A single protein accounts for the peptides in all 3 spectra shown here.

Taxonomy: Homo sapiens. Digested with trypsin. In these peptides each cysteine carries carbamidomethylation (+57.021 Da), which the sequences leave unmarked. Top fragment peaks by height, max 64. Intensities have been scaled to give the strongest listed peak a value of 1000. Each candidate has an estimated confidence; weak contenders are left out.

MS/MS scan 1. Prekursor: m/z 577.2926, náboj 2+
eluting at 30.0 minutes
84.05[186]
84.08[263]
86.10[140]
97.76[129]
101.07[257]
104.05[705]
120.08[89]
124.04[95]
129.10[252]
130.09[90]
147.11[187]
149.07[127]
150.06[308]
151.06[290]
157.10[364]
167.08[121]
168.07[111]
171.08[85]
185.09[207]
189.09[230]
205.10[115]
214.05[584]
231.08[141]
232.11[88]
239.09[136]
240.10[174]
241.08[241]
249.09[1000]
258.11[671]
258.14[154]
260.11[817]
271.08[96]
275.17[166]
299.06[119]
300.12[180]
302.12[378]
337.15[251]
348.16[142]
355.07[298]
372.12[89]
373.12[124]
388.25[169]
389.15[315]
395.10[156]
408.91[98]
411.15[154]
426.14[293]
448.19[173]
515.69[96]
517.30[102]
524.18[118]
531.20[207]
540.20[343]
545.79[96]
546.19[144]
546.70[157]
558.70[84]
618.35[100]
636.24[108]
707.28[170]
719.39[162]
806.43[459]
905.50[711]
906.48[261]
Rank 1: TM[Oxidation]VSTTELQK (high)
Matched peaks: imm. E-H2O at 84.05; imm. K-NH3 at 84.08; imm. L/I at 86.10; imm. Q at 101.07; imm. M at 104.05; y1-H2O at 129.10; y1-NH3 at 130.09; y1 at 147.11; b2-CH4SO at 185.09; b2-H2O at 231.08; b2 at 249.09; y2-NH3 at 258.14; y2 at 275.17; b3 at 348.16; y3 at 388.25; y4 at 517.30; y5 at 618.35; y6 at 719.39; y7 at 806.43; y8 at 905.50

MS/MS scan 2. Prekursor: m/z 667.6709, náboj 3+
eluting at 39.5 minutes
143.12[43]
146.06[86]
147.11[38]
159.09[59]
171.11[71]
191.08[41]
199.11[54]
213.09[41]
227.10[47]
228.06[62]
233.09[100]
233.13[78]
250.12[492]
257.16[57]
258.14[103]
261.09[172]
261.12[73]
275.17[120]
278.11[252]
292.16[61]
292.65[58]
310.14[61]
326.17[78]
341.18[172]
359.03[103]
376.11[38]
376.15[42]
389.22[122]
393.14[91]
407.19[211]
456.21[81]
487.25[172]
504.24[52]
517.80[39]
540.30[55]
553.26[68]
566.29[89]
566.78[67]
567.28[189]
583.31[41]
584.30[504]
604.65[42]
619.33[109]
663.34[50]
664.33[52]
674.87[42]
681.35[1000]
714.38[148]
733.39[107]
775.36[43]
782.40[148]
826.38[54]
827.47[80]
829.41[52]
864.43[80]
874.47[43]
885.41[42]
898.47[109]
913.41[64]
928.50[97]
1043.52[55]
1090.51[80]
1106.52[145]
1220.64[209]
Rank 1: NYDPYKPLDITPPPDQK (high)
Matched peaks: y1 at 147.11; TP-CO internal at 171.11; TP internal at 199.11; DP internal at 213.09; PY-CO internal at 233.13; a2 at 250.12; y2-H2O at 257.16; y2-NH3 at 258.14; b2-NH3 at 261.09; PY internal at 261.12; y2 at 275.17; b2 at 278.11; YK internal at 292.16; y5 2+ at 292.65; PPD internal at 310.14; PLD internal at 326.17; y6 2+ at 341.18; b3-NH3 at 376.11; YDP internal at 376.15; PYK internal at 389.22; b3 at 393.14; PPPD internal at 407.19; y4 at 487.25; DPYK internal at 504.24; PLDIT internal at 540.30; y5-H2O at 566.29; y5 at 584.30; y6-H2O at 663.34; y6-NH3 at 664.33; y12 2+ at 674.87; y6 at 681.35; PYKPLD internal at 714.38; y7 at 782.40; b9 at 1106.52; y11 at 1220.64

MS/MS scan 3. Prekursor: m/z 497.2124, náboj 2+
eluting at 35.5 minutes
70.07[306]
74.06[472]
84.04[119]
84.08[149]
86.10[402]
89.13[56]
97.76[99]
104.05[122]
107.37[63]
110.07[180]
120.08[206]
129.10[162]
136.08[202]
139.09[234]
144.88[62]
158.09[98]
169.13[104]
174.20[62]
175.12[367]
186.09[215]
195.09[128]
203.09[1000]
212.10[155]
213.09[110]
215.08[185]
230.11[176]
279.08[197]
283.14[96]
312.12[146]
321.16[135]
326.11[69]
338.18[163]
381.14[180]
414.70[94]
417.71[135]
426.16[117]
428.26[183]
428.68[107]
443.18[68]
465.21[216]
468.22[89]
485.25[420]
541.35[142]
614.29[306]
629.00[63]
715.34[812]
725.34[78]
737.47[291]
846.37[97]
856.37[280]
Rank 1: M[Oxidation]MTEFYR (fairly high); MM[Oxidation]TEFYR (very low)
The fragments leave the site open.
Matched peaks for the leading candidate: imm. T at 74.06; imm. E-H2O at 84.04; imm. M at 104.05; imm. F at 120.08; imm. Y at 136.08; y1-NH3 at 158.09; y1 at 175.12; b2-CH4SO at 215.08; b2 at 279.08; y2-NH3 at 321.16; y2 at 338.18; prec-CH4SO 2+ at 465.21; y3-NH3 at 468.22; y3 at 485.25; y4 at 614.29; y5 at 715.34; y6 at 846.37

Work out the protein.
Protein mono-ADP-ribosyltransferase PARP4 (PARP4, Q9UKK3).